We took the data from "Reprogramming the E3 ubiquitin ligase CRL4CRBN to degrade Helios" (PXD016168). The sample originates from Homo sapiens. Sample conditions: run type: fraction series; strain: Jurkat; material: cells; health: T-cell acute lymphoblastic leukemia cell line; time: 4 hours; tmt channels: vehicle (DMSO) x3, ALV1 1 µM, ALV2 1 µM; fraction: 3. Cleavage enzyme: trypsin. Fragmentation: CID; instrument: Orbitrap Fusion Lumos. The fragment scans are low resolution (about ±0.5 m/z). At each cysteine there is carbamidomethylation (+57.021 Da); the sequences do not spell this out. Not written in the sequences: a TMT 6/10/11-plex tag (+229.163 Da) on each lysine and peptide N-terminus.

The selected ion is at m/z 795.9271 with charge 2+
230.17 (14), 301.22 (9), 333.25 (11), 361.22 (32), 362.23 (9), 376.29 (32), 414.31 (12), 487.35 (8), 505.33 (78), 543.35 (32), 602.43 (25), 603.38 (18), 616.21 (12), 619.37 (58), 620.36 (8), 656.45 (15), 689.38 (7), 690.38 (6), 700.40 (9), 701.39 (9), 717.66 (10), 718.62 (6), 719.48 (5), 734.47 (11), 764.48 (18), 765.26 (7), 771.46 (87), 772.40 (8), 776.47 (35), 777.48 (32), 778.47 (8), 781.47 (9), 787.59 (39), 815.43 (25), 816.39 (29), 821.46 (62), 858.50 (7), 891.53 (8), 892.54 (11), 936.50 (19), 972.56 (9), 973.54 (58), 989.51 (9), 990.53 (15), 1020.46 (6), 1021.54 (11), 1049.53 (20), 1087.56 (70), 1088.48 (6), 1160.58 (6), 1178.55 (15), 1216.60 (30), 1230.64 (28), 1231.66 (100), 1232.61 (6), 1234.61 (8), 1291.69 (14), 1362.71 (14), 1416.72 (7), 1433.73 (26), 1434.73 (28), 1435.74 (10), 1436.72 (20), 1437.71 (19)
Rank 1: MPIEDSSPEK (almost certain)
Formula: C63[13C]8H117N13[15N]2O23S; Precursor error: +1.3 ppm; Intensity explained: 26%; Backbone bonds with an ion: 8 of 9; Source protein: Nuclear receptor corepressor 1 (NCOR1, O75376); Residues: 1190-1199; Taxon: Homo sapiens; Order not fixed by the main ion series: P2-I3
Labelled peaks:
- y1, 376.29
- y2, 505.33
- y3, 602.43
- y4, 689.38
- y5, 776.47
- y6, 891.53
- y7, 1020.46
- y9, 1230.64
- b1, 361.22
- b4, 700.40
- b5, 815.43
- b7, 989.51
- y2-H2O, 487.35
- a1, 333.25
- a3, 543.35
- b1 M+1, 362.23